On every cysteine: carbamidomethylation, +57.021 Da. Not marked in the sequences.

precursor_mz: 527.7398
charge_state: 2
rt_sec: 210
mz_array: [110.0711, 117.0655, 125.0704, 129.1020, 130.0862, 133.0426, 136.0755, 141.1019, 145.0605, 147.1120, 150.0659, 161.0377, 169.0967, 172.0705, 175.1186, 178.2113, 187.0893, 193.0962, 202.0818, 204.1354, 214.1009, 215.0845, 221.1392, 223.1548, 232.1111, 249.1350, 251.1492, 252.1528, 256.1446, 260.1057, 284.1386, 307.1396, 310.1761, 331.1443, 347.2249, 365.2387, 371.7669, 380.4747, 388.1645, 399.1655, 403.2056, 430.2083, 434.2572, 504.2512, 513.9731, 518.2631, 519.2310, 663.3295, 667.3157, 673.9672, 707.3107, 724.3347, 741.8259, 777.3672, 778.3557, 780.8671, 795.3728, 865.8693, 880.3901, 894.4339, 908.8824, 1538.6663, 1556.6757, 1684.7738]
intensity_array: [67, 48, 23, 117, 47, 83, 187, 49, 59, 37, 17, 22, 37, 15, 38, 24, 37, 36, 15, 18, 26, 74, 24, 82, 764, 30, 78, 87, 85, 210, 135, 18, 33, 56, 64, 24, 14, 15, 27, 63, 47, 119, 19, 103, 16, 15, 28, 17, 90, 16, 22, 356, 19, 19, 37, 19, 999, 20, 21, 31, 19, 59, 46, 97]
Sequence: CVAGYTGNGR (confidence 0.99)
Modified residues: only the fixed ones
Formula: C42H67N15O15S
Cleavages seen: 7 of 9
Precursor neutral mass: 1053.465 Da
Residues the ladder does not order: G7-G9
Peak assignments: a1 133.0426, immonium Y 136.0755, int(GN) 172.0705, y1 175.1186, a2 232.1111, b2 260.1057, b3 331.1443, b4 388.1645, y4 403.2056, y5 504.2512, p-NH3++ 519.2310, y6 667.3157, y7-NH3 707.3107, y7 724.3347, y8-H2O 777.3672, y8 795.3728, y9 894.4339

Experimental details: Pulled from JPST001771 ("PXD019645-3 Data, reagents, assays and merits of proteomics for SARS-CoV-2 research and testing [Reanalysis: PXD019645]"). Conditions of this sample: material: cells. Protease: trypsin. Spectrometer: Orbitrap Fusion Lumos.